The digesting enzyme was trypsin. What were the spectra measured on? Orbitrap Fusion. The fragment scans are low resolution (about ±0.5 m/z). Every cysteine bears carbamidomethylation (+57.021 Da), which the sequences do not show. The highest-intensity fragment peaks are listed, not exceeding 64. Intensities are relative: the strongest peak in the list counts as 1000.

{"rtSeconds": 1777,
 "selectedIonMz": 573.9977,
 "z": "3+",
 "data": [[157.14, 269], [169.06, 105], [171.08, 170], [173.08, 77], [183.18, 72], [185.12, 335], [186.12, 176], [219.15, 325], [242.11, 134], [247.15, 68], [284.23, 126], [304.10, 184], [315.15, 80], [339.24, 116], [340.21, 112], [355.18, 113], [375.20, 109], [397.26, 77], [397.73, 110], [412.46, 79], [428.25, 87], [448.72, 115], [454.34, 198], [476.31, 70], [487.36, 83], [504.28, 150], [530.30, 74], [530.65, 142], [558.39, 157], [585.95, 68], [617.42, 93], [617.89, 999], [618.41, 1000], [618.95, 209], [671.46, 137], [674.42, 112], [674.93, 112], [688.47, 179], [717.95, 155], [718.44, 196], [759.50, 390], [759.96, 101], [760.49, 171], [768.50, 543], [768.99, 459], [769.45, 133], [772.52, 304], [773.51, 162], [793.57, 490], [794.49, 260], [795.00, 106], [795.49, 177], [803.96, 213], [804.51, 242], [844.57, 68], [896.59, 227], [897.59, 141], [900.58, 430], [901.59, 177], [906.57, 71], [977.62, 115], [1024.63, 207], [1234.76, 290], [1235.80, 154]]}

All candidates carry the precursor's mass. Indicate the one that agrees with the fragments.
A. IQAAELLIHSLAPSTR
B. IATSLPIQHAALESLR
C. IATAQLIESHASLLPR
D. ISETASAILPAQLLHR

B, namely IATSLPIQHAALESLR.

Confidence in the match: firm
Annotated peaks: y3+ +SLR 375.20, y4+ +E 504.28, y5+ +L 617.42, y6+ +A 688.47, y7+ +A 759.50, y8+ +H 896.59, y8++ 448.72, y9+ +Q 1024.63, y11+ +PI 1234.76, y11++ 617.89, y11+++ 412.46, y12++ +L 674.42, y13++ +S 717.95, y14++ +T 768.50, y15++ +A 803.96, b2+ +IA 185.12, y6-NH3+ 671.46, y15-H2O++ 795.00, b4-H2O+ 355.18, a2+ or y1-H2O+ 157.14, y8+ isotope 897.59, y11+ isotope 1235.80